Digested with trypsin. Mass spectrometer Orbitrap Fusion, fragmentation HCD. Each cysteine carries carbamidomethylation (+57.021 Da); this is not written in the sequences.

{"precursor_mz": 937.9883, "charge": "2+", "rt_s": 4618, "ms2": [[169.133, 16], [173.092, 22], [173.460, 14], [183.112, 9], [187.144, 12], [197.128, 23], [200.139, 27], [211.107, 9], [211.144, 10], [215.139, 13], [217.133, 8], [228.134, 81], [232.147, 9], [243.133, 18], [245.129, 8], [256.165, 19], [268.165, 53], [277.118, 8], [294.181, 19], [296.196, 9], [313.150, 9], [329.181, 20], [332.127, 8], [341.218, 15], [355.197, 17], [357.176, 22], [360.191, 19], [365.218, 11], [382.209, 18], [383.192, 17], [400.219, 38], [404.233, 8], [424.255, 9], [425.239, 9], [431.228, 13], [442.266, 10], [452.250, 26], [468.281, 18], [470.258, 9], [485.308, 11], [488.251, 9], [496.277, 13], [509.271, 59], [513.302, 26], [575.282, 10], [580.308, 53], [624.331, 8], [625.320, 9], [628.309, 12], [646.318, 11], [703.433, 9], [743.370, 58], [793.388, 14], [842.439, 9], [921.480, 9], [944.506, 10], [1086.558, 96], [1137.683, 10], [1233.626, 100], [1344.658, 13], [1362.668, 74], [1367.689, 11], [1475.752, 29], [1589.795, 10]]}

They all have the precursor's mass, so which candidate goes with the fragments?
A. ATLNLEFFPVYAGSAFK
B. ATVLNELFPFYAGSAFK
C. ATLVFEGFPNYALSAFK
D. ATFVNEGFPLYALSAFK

A; ATLNLEFFPVYAGSAFK.

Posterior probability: 99%
Peak annotations: [(169.133, "internal PV-CO"), (173.092, "b2"), (187.144, "internal TL-CO"), (197.128, "internal PV"), (200.139, "internal LN-CO"), (215.139, "internal TL"), (217.133, "internal FP-CO"), (228.134, "internal LN"), (243.133, "internal LE"), (245.129, "internal FP"), (268.165, "b3-H2O"), (277.118, "internal EF"), (294.181, "y2"), (329.181, "internal TLN"), (341.218, "internal LNL"), (357.176, "internal NLE"), (360.191, "internal PVY"), (365.218, "y3"), (382.209, "b4-H2O"), (383.192, "b4-NH3"), (400.219, "b4"), (431.228, "internal PVYA"), (442.266, "internal TLNL"), (452.250, "y4"), (470.258, "internal LNLE"), (485.308, "a5"), (488.251, "internal PVYAG"), (496.277, "b5-NH3"), (509.271, "y5"), (513.302, "b5"), (575.282, "internal PVYAGS"), (580.308, "y6"), (624.331, "b6-H2O"), (625.320, "b6-NH3"), (743.370, "y7"), (842.439, "y8"), (921.480, "y9-H2O"), (1086.558, "y10"), (1233.626, "y11"), (1344.658, "y12-H2O"), (1362.668, "y12"), (1475.752, "y13"), (1589.795, "y14")]